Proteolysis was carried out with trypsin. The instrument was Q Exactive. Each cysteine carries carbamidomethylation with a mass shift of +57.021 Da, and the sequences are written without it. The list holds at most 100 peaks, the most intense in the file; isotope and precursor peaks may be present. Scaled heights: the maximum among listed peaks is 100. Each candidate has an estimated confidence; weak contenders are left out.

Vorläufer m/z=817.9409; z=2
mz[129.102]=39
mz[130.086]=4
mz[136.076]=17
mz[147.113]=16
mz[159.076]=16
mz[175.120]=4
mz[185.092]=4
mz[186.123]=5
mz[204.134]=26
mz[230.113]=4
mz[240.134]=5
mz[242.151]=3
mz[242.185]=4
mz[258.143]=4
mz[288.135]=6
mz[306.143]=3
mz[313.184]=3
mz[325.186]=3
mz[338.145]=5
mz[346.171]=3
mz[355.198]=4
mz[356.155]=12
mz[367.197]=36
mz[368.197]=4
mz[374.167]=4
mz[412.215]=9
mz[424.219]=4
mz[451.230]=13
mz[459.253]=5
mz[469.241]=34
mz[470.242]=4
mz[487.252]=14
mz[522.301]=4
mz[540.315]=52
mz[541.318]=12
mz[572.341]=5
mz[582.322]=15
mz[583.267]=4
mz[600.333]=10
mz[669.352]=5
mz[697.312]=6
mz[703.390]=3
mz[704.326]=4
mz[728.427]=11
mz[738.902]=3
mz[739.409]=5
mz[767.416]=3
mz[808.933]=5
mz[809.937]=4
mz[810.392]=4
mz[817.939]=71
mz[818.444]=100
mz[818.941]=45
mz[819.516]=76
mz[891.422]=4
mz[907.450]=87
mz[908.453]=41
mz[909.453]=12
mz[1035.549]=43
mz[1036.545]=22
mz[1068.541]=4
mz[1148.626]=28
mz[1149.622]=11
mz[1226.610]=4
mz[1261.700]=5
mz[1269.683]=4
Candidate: TGAGSLLKPLNSEYGK (99%)
Formula: C72H119N19O24 | Theoretical neutral mass: 1633.8675 Da | From protein: Photosystem II reaction center protein H (psbH, Q6L373) | Location: 17-32 | Measured neutral mass: 1633.867 Da | Order taken from the database: G4-S5, S12-E13
Fragment assignments: parent++ M+1 818.444 | y8 907.450 | parent++ 817.939 | parent++ M+2 818.941 | y9 1035.549 | y8 M+1 908.453 | y1-H2O 129.102 | y3 367.197 | b6-H2O 469.241 | y10 1148.626 | y2 204.134 | y9 M+1 1036.545 | immonium Y 136.076 | y1 147.113 | b2 159.076 | b7-H2O 582.322 | b6 487.252 | y8 M+2 909.453 | b5-H2O 356.155 | y10 M+1 1149.622 | b8 728.427 | b7 600.333 | y6 697.312 | y2-H2O 186.123 | a7 572.341 | internal-GSL-H2O 240.134 | y11 1261.700 | y14++ M+1 739.409 | a6 459.253 | parent-H2O++ 808.933 | b5 374.167 | y1-NH3 130.086 | internal-PLNSEY 704.326 | internal-GSL 258.143 | y7 810.392 | y3 M+1 368.197 | b6-H2O M+1 470.242 | y5 583.267 | b3 230.113 | internal-LK 242.185 | y15++ 767.416 | y14++ 738.902 | y13++ 703.390 | internal-PLN 325.186 | a5 346.171